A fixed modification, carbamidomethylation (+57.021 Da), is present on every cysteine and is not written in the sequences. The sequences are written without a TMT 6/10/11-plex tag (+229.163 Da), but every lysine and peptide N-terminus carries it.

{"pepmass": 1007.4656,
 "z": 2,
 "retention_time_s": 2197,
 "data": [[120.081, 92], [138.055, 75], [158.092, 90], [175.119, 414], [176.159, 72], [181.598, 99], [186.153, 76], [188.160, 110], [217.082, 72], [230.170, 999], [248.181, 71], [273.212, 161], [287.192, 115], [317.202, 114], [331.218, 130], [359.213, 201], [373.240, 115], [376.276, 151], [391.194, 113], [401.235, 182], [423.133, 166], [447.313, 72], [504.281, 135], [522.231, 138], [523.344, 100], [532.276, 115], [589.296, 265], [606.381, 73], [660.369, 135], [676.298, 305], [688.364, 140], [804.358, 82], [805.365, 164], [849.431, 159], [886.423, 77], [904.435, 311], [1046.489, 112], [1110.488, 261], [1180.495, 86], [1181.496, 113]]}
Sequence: GNMGVCFDVPTSESER - near certain, 99%
Modified residues: only the fixed ones; Theoretical neutral mass: 2012.9135 Da; Error: +1.6 ppm; Intensity explained: 61%; Backbone bonds with an ion: 9 of 15; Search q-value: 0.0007; Protein: RNA helicase (Ddx50, D3ZG48); Neutral mass: 2012.917 Da; Residues the ladder does not order: C6-D8, P10-E13, S14-E15
Peak labels: y1 at 175.12; y3 at 391.19; y7 at 805.37; y8 at 904.44; b1 at 287.19; b2 at 401.24; b3 at 532.28; b4 at 589.30; b5 at 688.36; b8 at 1110.49; y1-NH3 at 158.09; y8-H2O at 886.42; a2 at 373.24; a3 at 504.28; a5 at 660.37; internal-SE at 217.08; internal-CFD at 423.13; imm. F at 120.08; tag ion at 230.17

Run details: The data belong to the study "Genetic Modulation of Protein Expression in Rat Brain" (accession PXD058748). The sample material stems from Rattus norvegicus. Sample details: material: whole brain. The proteins underwent trypsin digestion. Acquisition details: instrument Orbitrap Fusion, fragmentation HCD.